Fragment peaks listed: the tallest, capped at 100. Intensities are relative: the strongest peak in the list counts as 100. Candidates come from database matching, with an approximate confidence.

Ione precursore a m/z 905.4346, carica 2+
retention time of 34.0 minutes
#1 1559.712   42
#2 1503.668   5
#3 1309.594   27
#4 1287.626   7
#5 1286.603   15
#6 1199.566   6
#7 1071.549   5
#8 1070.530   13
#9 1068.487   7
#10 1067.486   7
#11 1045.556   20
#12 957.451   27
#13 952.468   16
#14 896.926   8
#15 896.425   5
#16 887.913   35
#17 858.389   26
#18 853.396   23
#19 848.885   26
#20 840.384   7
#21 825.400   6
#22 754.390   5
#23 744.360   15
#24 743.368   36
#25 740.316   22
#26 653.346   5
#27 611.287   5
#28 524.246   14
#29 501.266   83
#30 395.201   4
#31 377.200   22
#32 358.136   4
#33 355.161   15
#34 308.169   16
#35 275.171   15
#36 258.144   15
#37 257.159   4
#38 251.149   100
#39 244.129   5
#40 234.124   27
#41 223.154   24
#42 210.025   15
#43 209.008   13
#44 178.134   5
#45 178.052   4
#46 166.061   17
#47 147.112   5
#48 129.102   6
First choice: LHGSESEIVDGGQPEQK - 99%
Modified residues: none
Chemical formula: C75H120N22O30
Error: +0.3 ppm
Intensity explained: 78%
Bonds covered: 13 of 16
Source protein: RNA polymerase-binding protein RbpA (rbpA, A0A9R0NZ46)
Species: Amycolatopsis mediterranei
Neutral mass: 1808.855 Da
What each peak is: 147.112 y(1), 275.171 y(2), 501.266 y(4), 743.368 y(7), 858.389 y(8), 957.451 y(9), 1070.530 y(10), 1199.566 y(11), 1286.603 y(12), 1559.712 y(15), 848.885 y(16)^2, 251.149 b(2), 308.169 b(3), 395.201 b(4), 524.246 b(5), 611.287 b(6), 740.316 b(7), 853.396 b(8), 952.468 b(9), 1067.486 b(10), 1309.594 b(13), 129.102 y(1)-H2O, 257.159 y(2)-H2O, 258.144 y(2)-NH3, 840.384 y(8)-H2O, 377.200 b(4)-H2O, 223.154 a(2), 825.400 a(8), 896.425 precursor-H2O^2, 896.926 precursor-NH3^2, 355.161 QPE internal, 358.136 DGGQ internal, 1068.487 b(10) 13C

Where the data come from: The material is from Amycolatopsis mediterranei S699. Sample details: material: cells. Protease used: trypsin. The peptides were measured on Q Exactive.